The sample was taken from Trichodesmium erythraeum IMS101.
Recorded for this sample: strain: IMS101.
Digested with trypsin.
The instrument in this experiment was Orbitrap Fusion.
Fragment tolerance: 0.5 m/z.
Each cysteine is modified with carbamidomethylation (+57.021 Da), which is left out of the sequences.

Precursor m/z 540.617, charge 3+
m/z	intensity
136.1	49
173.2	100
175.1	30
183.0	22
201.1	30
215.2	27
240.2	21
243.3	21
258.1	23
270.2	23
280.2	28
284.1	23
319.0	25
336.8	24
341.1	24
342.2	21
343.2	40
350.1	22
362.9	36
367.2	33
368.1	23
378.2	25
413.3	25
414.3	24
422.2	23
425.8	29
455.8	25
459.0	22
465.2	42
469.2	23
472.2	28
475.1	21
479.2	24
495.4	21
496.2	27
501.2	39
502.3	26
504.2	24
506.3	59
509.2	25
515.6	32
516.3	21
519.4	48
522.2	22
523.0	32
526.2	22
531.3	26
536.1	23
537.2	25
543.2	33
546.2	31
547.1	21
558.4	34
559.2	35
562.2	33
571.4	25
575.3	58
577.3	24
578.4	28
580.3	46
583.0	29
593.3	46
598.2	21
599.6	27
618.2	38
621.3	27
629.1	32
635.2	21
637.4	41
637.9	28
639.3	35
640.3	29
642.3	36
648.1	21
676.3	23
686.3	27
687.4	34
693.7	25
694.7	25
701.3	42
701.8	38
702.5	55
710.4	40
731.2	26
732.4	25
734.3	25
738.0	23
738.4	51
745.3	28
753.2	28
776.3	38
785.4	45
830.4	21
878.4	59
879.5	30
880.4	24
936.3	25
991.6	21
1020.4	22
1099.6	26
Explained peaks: 175.1 = y1 +R | 343.2 = y3 +PA | 506.3 = y4 +Y | 621.3 = y5 +D | 878.4 = y7 +EK | 991.6 = y8 +I | 496.2 = y8^2 | 710.4 = y12^2 | 201.1 = b2 +SL | 639.3 = b11^2 | 183.0 = b2-H2O | 362.9 = b7-H2O^2 | 173.2 = a2 | 136.1 = immonium Y | 879.5 = y7 iso1
Possible identities:
#1 SLQQTAIEKDYPAR (99%)
Formula: C70H114N20O24 | Calculated mass: 1618.8315 Da | Cleavages seen: 7 of 13 | Protein match: 5-amino-6-(D-ribitylamino)uracil--L-tyrosine 4-hydroxyphenyl transferase (cofH, Q113H3) | Location: 260-273 | Measured neutral mass: 1618.829 Da